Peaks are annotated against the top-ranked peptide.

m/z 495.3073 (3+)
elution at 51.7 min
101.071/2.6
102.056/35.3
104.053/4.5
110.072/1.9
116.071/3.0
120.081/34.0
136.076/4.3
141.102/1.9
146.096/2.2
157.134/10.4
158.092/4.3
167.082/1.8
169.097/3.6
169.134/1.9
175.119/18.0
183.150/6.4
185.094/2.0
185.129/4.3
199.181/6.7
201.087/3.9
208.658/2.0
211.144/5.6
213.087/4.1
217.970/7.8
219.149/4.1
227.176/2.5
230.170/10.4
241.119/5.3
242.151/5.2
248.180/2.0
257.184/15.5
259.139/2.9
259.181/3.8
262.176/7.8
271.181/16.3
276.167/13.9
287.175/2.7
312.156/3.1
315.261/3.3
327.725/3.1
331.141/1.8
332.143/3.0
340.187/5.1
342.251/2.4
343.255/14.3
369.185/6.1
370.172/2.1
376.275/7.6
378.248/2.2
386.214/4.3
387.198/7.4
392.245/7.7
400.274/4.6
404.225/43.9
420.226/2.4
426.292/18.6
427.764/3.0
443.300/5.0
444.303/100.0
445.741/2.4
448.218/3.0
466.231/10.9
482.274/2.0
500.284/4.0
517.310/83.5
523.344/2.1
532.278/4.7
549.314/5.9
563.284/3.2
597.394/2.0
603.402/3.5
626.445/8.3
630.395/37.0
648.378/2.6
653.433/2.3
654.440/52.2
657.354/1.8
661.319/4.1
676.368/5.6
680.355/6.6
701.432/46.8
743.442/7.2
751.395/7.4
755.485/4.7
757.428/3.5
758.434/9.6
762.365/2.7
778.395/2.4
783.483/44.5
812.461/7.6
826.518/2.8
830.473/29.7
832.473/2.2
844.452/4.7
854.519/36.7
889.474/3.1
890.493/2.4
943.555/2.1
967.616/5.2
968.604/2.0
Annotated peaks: 101.07 is immonium Q | 102.06 is immonium E | 157.13 is int AL-CO | 158.09 is y1-NH3 | 175.12 is y1 | 183.15 is int PL-CO | 185.13 is int AL | 199.18 is int LL-CO | 201.09 is int EA | 211.14 is int PL | 227.18 is int LL | 230.17 is intact tag | 242.15 is int LQ | 259.14 is y2-NH3 | 276.17 is y2 | 315.26 is a1 | 340.19 is int PLE | 343.26 is b1 | 386.21 is y3-H2O | 387.20 is y3-NH3 | 404.23 is y3 | 426.29 is b2-H2O | 444.30 is b2 | 500.28 is y4-NH3 | 517.31 is y4 | 523.34 is b3-H2O | 626.45 is a4 | 630.40 is y5 | 654.44 is b4 | 701.43 is y6 | 755.49 is a5 | 783.48 is b5 | 812.46 is y7-H2O | 830.47 is y7 | 854.52 is b6 | 943.56 is y8
Best hit: [TMT6plex]-LTPLEALLQTR
Confidence: 0.99
Modifications: a TMT 6/10/11-plex tag on the N-terminus | Molecular formula: C64[13C]4H119N16[15N]O19 | Intensity explained: 69% | Cleavages seen: 10 of 10 | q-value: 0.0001 | Source protein: Dual E2 ubiquitin-conjugating enzyme/E3 ubiquitin-protein ligase BIRC6 (Birc6, A0A0G2JZ53) | Position in protein: 1559-1569 | Species: Rattus norvegicus | Observed mass: 1482.900 Da

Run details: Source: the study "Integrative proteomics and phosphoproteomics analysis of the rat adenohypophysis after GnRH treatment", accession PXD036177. Organism of origin: Rattus norvegicus. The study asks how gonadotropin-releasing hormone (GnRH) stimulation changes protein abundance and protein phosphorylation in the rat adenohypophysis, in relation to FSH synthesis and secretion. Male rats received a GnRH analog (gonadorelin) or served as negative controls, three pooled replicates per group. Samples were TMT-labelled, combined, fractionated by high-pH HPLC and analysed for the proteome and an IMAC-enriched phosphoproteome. The sample: material: adenohypophysis; multiplexed conditions: negative control and GnRH (gonadorelin) treated. Enzyme: trypsin. MS/MS on Q Exactive HF, fragmentation by HCD.